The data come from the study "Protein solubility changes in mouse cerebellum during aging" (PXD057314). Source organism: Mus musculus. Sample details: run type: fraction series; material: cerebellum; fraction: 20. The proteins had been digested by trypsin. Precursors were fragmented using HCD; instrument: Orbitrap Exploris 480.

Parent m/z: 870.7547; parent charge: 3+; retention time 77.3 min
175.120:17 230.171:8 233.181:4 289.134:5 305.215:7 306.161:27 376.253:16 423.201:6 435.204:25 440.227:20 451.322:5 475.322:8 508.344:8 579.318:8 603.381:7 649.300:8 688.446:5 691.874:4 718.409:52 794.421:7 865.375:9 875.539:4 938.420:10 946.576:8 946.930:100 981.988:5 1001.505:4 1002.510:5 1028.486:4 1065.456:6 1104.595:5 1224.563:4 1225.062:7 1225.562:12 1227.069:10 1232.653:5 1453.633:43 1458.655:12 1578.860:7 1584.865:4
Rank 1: [TMTpro]-AVQDPARDPQYAESEVDEMR, 0.99
PTMs: a TMTpro tag on the N-terminus
Theoretical neutral mass: 2609.2352 Da
Matched intensity: 73%
Bond coverage: 12 of 19
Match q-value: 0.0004
Protein match: Cytoplasmic dynein 2 light intermediate chain 1 (Dync2li1, Q8K0T2)
Species: Mus musculus
Neutral mass: 2609.242 Da
Residues the ladder does not order: P5-D8, P9-Q10, A12-E13, S14-E15, V16-D17
Explained peaks:
y1	175.120
y2-NH3	289.134
cleaved tag	305.215
y2	306.161
b1	376.253
y3	435.204
DPAR internal	440.227
b2	475.322
b8^2+	579.318
b3	603.381
y5	649.300
b10^2+	691.874
b4	718.409
y7	865.375
y16-NH3^2+	938.420
y16^2+	946.930
y9	1065.456
y12	1453.633